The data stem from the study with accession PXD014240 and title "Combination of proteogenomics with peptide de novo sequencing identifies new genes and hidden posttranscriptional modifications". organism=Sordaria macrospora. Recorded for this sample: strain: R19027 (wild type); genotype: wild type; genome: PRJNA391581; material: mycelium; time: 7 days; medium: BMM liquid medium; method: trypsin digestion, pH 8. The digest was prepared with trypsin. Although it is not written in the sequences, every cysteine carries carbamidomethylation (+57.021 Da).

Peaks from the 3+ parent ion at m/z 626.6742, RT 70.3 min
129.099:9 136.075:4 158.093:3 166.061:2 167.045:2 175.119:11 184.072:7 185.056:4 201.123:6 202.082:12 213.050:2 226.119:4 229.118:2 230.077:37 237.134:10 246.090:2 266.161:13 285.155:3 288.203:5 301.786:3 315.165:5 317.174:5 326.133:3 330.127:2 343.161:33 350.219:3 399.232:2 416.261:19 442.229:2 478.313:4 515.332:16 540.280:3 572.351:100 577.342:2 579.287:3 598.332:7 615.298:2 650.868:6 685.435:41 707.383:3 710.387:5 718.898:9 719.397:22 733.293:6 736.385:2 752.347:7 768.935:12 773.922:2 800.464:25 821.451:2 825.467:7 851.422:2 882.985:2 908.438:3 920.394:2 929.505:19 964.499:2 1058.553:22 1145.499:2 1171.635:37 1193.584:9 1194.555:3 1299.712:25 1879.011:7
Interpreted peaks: 175.119 y1 +R | 288.203 y2 +I | 416.261 y3 +Q | 515.332 y4 +V | 572.351 y5 +G | 685.435 y6 +L | 800.464 y7 +D | 929.505 y8 +E | 1058.553 y9 +E | 1171.635 y10 +L | 1299.712 y11 +K | 718.898 y12^2+ +H | 230.077 b2 +ND | 343.161 b3 +L | 442.229 b4 +V | 579.287 b5 +H | 707.383 b6 +K | 1193.584 b10 | 158.093 y1-NH3 | 399.232 y3-NH3 | 710.387 y12-NH3^2+ | 213.050 b2-NH3 | 326.133 b3-NH3 | 202.082 a2 | 315.165 a3 | 201.123 internal DL-CO | 229.118 internal DL | 237.134 internal VH | 266.161 internal HK | 285.155 internal GVQ | 350.219 internal LVH | 478.313 internal LVHK
Assignment: NDLVHKLEEDLGVQIR (prob. 99%)
Molecular formula: C81H136N24O27 | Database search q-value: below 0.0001 | Protein match: K Homology domain-containing protein (SMACR_06322, A0A8S9A2Y0) | Order not fixed by the main ion series: N1-D2